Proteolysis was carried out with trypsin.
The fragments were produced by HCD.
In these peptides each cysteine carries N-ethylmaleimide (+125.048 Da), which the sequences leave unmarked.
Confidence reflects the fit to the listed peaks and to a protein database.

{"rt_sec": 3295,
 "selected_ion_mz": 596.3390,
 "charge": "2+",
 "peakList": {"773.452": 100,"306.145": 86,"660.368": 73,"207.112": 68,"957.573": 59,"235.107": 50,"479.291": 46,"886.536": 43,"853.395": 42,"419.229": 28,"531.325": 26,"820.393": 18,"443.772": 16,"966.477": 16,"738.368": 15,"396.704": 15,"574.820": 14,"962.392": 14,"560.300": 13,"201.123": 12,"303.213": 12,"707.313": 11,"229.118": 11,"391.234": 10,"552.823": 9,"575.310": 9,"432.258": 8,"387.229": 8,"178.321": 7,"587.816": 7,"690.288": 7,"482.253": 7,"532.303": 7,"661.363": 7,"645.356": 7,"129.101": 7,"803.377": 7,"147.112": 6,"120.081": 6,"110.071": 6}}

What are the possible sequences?
SFALLEVERK (prob. 0.99)

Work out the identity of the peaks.
y6: 773.452
b3: 306.145
y5: 660.368
a2: 207.112
y8: 957.573
b2: 235.107
y8^2: 479.291
y7: 886.536
b4: 419.229
y4: 531.325
y7^2: 443.772
internal EV-CO: 201.123
y2: 303.213
internal EV: 229.118
a4: 391.234
y9^2: 552.823
y3: 432.258
y6^2: 387.229
y1-H2O: 129.101
y1: 147.112
Imm-F: 120.081

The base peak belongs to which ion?
The peak at m/z 773.452 is y6: the last 6 residues (LEVERK), charge 1+.